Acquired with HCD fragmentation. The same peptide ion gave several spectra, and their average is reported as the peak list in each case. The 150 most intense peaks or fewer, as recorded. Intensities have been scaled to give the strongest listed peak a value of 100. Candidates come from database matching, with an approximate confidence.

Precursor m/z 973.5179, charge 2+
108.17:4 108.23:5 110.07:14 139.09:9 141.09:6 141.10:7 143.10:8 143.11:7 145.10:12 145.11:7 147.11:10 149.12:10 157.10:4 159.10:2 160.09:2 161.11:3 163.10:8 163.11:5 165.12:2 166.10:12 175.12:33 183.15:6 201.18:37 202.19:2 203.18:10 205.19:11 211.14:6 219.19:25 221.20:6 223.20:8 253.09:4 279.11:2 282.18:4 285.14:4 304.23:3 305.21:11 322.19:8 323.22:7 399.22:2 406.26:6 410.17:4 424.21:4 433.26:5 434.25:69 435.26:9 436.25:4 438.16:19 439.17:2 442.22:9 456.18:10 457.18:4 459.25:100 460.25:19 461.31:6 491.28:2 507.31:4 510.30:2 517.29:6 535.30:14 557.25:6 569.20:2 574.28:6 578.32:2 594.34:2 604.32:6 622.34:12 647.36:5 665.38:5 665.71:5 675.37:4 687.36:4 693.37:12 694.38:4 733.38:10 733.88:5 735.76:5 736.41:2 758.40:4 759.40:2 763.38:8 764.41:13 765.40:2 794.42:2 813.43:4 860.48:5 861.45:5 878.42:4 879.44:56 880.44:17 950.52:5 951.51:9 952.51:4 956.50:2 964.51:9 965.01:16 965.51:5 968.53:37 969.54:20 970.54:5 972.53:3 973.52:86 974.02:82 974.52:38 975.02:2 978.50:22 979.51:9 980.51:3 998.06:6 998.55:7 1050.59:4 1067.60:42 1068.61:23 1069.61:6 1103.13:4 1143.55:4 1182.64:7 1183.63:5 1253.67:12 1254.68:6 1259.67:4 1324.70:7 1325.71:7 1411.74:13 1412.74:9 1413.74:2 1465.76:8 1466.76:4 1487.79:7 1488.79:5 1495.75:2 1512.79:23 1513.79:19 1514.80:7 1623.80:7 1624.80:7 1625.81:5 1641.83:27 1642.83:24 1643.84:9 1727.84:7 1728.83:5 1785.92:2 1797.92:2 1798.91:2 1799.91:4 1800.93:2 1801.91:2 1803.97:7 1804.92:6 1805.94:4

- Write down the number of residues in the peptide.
  Residues: 15.

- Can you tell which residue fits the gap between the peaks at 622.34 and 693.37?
  Observed 71.03, residue mass 71.04, matched to alanine (A).

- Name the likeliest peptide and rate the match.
  (itraq8)-ETSAADVPLAIDHFR (confident)

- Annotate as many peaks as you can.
  175.12: y1; 322.19: y2; 459.25: y3; 574.28: y4; 687.36: y5; 758.40: y6; 968.53: y8; 1067.60: y9; 1182.64: y10; 1253.67: y11; 1324.70: y12; 1411.74: y13; 1512.79: y14; 434.25: b1; 535.30: b2; 622.34: b3; 693.37: b4; 764.41: b5; 879.44: b6; 978.50: b7; 1259.67: b10; 1487.79: b12; 442.22: y3-17; 557.25: y4-17; 950.52: y8-18; 951.51: y8-17; 1050.59: y9-17; 1495.75: y14-17; 517.29: b2-18; 604.32: b3-18; 675.37: b4-18; 406.26: a1; 507.31: a2; 594.34: a3; 665.38: a4; 736.41: a5; 964.51: p-18(2+); 965.01: p-17(2+); 973.52: p(2+); 183.15: internal-PL-28; 211.14: internal-PL; 253.09: internal-DH; 282.18: internal-PLA; 285.14: internal-HF; 510.30: internal-PLAID; 647.36: internal-PLAIDH; 110.07: imm H; 305.21: tag ion; 435.26: b1 iso1; 436.25: b1 iso2; 460.25: y3 iso1; 694.38: b4 iso1; 759.40: y6 iso1; 765.40: b5 iso1; 880.44: b6 iso1; 952.51: y8-17 iso1; 965.51: p-17(2+) iso1; 969.54: y8 iso1; 970.54: y8 iso2; 974.02: p(2+) iso1; 974.52: p(2+) iso2; 975.02: p(2+) iso3; 979.51: b7 iso1; 980.51: b7 iso2; 1068.61: y9 iso1; 1069.61: y9 iso2; 1183.63: y10 iso1; 1254.68: y11 iso1; 1325.71: y12 iso1; 1412.74: y13 iso1; 1413.74: y13 iso2; 1488.79: b12 iso1; 1513.79: y14 iso1; 1514.80: y14 iso2

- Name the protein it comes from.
  Aldehyde dehydrogenase B (aldB, P37685), residues 118 to 132.

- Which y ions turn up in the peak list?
  y1, y2, y3, y4, y5, y6, y8, y9, y10, y11, y12, y13 and y14.

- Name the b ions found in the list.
  b1, b2, b3, b4, b5, b6, b7, b10 and b12.

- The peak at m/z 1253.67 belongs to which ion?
  The identity of the m/z 1253.67 peak is y11: the last 11 residues (ADVPLAIDHFR), charge 1+.